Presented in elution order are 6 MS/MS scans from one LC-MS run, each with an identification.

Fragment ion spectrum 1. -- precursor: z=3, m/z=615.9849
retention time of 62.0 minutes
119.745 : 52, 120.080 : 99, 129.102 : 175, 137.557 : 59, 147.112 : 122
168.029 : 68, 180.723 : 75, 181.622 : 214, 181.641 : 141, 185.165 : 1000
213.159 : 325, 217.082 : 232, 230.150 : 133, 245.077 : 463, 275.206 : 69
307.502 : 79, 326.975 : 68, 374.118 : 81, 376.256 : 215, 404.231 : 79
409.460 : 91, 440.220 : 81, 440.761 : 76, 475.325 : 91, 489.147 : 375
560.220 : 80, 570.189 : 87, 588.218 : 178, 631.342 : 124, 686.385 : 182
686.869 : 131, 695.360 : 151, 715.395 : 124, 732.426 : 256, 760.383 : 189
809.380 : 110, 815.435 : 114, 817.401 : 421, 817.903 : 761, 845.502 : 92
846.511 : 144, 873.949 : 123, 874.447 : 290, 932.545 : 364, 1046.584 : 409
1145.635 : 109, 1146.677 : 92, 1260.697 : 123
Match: VLDEEDVNSIQEVTKK
Conf.: high, 99%
Could also be: nothing close
PTMs: none
Matched intensity: 68%
Residues the ladder does not order: D3-E4, Q11-E12
What each peak is: 129.102 = y1-H2O, 147.112 = y1, 185.165 = a2, 213.159 = b2, 217.082 = int DE-CO, 230.150 = int TK, 245.077 = int DE, 275.206 = y2, 374.118 = int DEE, 376.256 = y3, 475.325 = y4, 489.147 = int DEED, 695.360 = y12++, 715.395 = y6-NH3, 732.426 = y6, 817.401 = y14++, 817.903 = y14++ iso1, 845.502 = y7, 873.949 = y15++, 932.545 = y8, 1046.584 = y9, 1145.635 = y10, 1260.697 = y11

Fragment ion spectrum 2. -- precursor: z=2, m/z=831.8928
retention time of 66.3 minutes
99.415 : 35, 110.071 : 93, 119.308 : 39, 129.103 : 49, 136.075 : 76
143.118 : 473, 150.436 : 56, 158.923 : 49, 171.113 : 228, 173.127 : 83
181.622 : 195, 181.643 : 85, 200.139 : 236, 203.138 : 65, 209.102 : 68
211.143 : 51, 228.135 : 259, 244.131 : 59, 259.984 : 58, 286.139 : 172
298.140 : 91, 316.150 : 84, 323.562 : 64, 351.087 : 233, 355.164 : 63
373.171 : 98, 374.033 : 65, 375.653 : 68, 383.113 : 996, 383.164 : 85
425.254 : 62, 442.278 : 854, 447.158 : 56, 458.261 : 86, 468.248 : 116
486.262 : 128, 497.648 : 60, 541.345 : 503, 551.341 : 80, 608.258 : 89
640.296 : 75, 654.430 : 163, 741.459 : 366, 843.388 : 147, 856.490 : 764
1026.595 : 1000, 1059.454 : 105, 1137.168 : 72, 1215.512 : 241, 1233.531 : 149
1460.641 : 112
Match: DKDGLQADTDSSINIA
Conf.: fairly high, 85%
Could also be: nothing close
PTMs: none
Matched intensity: 11%
Residues the ladder does not order: D1-K2, D3-D8, T9-D10, I13-N14, I15-A16
What each peak is: 203.138 = y2, 244.131 = b2, 608.258 = b12-H2O++, 640.296 = b6-NH3, 843.388 = b8, 1059.454 = b10, 1215.512 = b12-H2O, 1233.531 = b12, 1460.641 = b14

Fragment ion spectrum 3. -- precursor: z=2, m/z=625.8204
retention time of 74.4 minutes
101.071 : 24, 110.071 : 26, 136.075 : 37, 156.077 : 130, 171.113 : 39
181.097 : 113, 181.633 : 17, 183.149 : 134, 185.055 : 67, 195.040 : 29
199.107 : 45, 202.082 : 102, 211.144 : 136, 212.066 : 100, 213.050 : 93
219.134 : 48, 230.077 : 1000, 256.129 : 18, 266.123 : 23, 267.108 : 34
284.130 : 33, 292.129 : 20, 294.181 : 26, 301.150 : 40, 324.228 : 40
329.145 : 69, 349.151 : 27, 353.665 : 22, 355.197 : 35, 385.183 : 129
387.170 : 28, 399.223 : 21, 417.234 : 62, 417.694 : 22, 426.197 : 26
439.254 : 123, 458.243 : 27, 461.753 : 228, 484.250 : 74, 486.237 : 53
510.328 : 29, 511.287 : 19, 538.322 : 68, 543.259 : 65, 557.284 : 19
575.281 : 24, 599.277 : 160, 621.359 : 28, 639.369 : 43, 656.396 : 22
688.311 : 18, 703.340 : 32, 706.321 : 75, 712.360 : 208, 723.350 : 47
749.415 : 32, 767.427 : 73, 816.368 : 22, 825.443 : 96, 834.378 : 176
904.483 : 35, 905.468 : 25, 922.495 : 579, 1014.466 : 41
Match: DNVPLIDVTQH
Conf.: high, 99%
Could also be: nothing close
PTMs: none
Matched intensity: 72%
Residues the ladder does not order: D1-N2, T9-Q10
What each peak is: 101.071 = imm. Q, 110.071 = imm. H, 156.077 = y1, 183.149 = int PL-CO, 202.082 = a2, 211.144 = int PL, 212.066 = b2-H2O, 213.050 = b2-NH3, 230.077 = b2, 266.123 = y2-H2O, 267.108 = y2-NH3, 301.150 = a3, 324.228 = int PLI, 329.145 = b3, 385.183 = y3, 426.197 = b4, 439.254 = int PLID, 461.753 = y8++, 484.250 = y4, 511.287 = y9++, 538.322 = int PLIDV, 599.277 = y5, 639.369 = int PLIDVT, 712.360 = y6, 825.443 = y7, 904.483 = y8-H2O, 905.468 = y8-NH3, 922.495 = y8

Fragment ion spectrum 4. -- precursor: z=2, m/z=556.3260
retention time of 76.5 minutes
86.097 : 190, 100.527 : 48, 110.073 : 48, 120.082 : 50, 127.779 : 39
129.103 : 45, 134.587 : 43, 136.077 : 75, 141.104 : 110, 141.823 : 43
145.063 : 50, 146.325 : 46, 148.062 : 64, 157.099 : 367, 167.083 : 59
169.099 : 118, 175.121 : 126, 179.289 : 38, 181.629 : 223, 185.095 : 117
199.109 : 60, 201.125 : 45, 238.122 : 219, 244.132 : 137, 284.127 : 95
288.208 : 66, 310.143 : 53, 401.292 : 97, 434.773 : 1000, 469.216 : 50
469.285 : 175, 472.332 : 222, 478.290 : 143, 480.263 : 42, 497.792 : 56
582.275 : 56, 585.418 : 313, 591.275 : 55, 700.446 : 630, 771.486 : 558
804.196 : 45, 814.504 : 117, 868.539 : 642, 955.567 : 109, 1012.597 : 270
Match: VGSPADLALIR
Conf.: high, 99%
Could also be: nothing close
PTMs: none
Matched intensity: 80%
Residues the ladder does not order: none
What each peak is: 86.097 = imm. L/I, 129.103 = a2, 141.104 = int PA-CO, 145.063 = int GS, 157.099 = b2, 167.083 = int SP-H2O, 169.099 = int PA, 175.121 = y1, 185.095 = int SP, 244.132 = b3, 284.127 = int PAD, 288.208 = y2, 401.292 = y3, 434.773 = y8++, 469.285 = y9-H2O++, 472.332 = y4, 478.290 = y9++, 497.792 = y10-H2O++, 585.418 = y5, 700.446 = y6, 771.486 = y7, 868.539 = y8, 955.567 = y9, 1012.597 = y10

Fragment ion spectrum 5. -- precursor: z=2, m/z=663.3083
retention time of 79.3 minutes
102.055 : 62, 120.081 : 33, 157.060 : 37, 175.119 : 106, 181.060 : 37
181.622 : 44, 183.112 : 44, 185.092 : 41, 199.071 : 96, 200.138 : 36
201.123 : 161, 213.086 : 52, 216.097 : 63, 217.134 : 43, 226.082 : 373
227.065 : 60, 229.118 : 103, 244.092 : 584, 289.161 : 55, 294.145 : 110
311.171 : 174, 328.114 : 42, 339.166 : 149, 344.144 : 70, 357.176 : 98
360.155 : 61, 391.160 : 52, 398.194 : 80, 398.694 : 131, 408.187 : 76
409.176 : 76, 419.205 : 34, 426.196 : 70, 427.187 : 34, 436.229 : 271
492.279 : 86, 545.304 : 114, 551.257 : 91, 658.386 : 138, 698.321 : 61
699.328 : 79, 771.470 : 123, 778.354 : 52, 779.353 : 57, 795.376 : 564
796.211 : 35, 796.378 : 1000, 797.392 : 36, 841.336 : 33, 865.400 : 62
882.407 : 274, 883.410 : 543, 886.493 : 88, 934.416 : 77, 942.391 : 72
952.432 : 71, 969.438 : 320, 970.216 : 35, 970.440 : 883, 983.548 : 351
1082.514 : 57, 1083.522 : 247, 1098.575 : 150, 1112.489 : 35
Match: ENLSSPFDFNR
Conf.: high, 99%
Could also be: nothing close
PTMs: none
Matched intensity: 38%
Residues the ladder does not order: E1-N2
What each peak is: 102.055 = a1, 120.081 = imm. F, 175.119 = y1, 216.097 = a2, 226.082 = b2-H2O, 227.065 = b2-NH3, 244.092 = b2, 289.161 = y2, 339.166 = b3-H2O, 357.176 = b3, 360.155 = int PFD, 398.194 = y6++, 419.205 = y3-NH3, 426.196 = b4-H2O, 436.229 = y3, 551.257 = y4, 698.321 = y5, 778.354 = y6-NH3, 795.376 = y6, 882.407 = y7, 969.438 = y8, 1082.514 = y9

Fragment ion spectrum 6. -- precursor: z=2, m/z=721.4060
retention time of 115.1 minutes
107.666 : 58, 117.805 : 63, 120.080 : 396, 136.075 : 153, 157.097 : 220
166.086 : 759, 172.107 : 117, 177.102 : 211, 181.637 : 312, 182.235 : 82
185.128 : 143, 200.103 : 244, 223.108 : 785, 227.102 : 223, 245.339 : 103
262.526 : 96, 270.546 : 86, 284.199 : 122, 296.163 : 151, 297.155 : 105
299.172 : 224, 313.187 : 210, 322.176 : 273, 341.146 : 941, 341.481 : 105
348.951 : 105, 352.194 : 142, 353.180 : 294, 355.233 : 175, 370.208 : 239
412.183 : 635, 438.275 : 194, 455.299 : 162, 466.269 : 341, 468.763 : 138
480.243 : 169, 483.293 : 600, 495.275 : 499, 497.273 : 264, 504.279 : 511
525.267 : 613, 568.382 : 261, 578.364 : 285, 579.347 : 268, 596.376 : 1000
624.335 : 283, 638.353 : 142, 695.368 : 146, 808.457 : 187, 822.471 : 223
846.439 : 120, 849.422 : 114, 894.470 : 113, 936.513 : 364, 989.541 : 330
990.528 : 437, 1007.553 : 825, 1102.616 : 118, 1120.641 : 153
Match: QAIGLLPENALVGF
Conf.: high, 99%
Could also be: nothing close
PTMs: none
Matched intensity: 75%
Residues the ladder does not order: Q1-A2, P7-E8
What each peak is: 120.080 = imm. F, 157.097 = int VG, 166.086 = y1, 172.107 = a2, 185.128 = int AI, 200.103 = b2, 223.108 = y2, 227.102 = int PE, 284.199 = int IGL, 296.163 = b3-NH3, 299.172 = int NAL, 313.187 = b3, 322.176 = y3, 341.146 = int PEN, 353.180 = b4-NH3, 355.233 = int AIGL, 370.208 = b4, 412.183 = int PENA, 455.299 = a5, 466.269 = b5-NH3, 483.293 = b5, 525.267 = int PENAL, 568.382 = a6, 578.364 = b6-H2O, 579.347 = b6-NH3, 596.376 = b6, 624.335 = int PENALV, 822.471 = b8, 846.439 = y8, 936.513 = b9, 989.541 = b10-H2O, 990.528 = b10-NH3, 1007.553 = b10, 1102.616 = b11-H2O, 1120.641 = b11

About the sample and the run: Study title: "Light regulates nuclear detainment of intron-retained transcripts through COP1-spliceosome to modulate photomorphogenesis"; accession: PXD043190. Source organism: Arabidopsis thaliana. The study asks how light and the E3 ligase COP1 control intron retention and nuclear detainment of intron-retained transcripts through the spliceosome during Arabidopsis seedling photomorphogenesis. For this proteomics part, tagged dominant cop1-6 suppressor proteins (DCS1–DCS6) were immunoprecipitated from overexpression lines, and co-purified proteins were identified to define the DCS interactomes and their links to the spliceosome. Conditions of this sample: genotype: DCS1 overexpression (YFP tag); treatment: immunoprecipitation bait DCS1 (YFP tag). Proteolysis: trypsin. The measurements used Orbitrap Fusion as the mass spectrometer and HCD for fragmentation.